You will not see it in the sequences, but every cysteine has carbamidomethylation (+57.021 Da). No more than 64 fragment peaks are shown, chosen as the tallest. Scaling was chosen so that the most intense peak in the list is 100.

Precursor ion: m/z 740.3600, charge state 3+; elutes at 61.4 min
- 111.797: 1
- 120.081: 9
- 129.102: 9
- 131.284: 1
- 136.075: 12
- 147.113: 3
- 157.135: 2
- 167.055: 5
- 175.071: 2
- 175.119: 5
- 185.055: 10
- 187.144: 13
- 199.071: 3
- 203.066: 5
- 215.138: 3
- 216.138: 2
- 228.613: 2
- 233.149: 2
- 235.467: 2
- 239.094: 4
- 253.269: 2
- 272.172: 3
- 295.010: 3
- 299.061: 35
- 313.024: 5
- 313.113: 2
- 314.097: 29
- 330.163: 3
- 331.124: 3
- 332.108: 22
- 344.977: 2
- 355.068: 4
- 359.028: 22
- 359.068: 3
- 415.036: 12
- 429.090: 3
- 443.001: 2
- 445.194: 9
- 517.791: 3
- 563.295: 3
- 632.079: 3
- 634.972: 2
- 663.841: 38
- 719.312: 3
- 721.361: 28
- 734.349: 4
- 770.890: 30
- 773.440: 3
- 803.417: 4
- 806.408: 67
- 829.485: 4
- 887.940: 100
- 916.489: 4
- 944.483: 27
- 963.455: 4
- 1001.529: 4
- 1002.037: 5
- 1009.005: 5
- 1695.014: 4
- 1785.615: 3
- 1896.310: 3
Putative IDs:
1. DSQ[Deamidated]LYAVDYETLTRPFSGR (0.99)
Modified residues: deamidation on Q3
Monoisotopic mass: 2218.0542 Da
Precursor error: +1.8 ppm
Backbone bonds with an ion: 10 of 18
From protein: Small ribosomal subunit protein mS34 (MRPS34, P82930)
Residues: 30-48
Annotation:
immonium F 120.081
immonium Y 136.075
a2 175.071
y1 175.119
b2-H2O 185.055
int. TL-CO 187.144
b2 203.066
int. TL 215.138
b3-H2O 314.097
int. SQ[Deamidated]L 330.163
b3 332.108
b4 445.194
y9 2+ 517.791
y5 563.295
y11 2+ 663.841
y12 2+ 721.361
parent-H2O 3+ 734.349
y13 2+ 770.890
y7-NH3 803.417
y14 2+ 806.408
y15 2+ 887.940
y8-NH3 916.489
y16 2+ 944.483
y17 2+ 1009.005

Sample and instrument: Species of origin: Homo sapiens. Digestion: trypsin. Fragmentation used: HCD.